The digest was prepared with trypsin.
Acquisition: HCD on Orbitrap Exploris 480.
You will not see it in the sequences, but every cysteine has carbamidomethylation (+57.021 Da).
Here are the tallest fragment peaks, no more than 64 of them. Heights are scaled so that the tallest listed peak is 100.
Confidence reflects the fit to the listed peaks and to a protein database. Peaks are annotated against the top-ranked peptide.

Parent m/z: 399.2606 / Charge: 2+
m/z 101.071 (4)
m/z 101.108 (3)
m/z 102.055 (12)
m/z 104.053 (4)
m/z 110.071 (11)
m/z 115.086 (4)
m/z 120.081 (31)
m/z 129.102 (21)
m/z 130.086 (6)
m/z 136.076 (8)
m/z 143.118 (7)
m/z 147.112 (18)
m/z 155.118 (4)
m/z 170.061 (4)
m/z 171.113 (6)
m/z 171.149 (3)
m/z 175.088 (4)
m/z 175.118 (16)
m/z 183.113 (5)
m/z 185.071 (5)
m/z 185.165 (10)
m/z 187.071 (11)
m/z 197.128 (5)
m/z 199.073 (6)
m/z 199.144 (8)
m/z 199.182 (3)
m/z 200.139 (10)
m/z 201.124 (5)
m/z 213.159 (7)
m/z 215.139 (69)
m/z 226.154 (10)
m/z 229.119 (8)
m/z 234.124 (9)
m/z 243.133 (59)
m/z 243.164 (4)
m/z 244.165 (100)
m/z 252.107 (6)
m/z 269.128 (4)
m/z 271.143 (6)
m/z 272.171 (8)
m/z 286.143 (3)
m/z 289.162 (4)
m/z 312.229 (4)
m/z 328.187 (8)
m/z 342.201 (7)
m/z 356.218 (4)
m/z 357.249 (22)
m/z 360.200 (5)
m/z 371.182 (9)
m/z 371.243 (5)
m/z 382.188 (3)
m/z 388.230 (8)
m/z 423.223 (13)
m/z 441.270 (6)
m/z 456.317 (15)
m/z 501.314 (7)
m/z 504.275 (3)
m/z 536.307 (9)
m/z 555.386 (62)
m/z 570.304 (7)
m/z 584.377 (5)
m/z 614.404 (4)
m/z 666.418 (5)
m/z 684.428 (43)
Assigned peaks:
- 147.11: y(1)
- 244.17: y(2)
- 357.25: y(3)
- 456.32: y(4)
- 555.39: y(5)
- 684.43: y(6)
- 243.13: b(2)
- 342.20: b(3)
- 441.27: b(4)
- 129.10: y(1)-H2O
- 130.09: y(1)-NH3
- 226.15: y(2)-H2O
- 666.42: y(6)-H2O
- 215.14: a(2)
- 171.15: internal VV-CO
- 185.17: internal VL-CO
- 199.14: internal VV
- 201.12: internal EV-CO
- 213.16: internal VL
- 229.12: internal EV
- 312.23: internal VVL
- 328.19: internal EVV
- 101.11: immonium K
- 102.06: immonium E
Candidates:
  LEVVLPK, almost certain, 99%
Formula: C38H68N8O10
Theoretical neutral mass: 796.5058 Da
Mass error: +1.0 ppm
Matched intensity: 65%
Measured neutral mass: 796.507 Da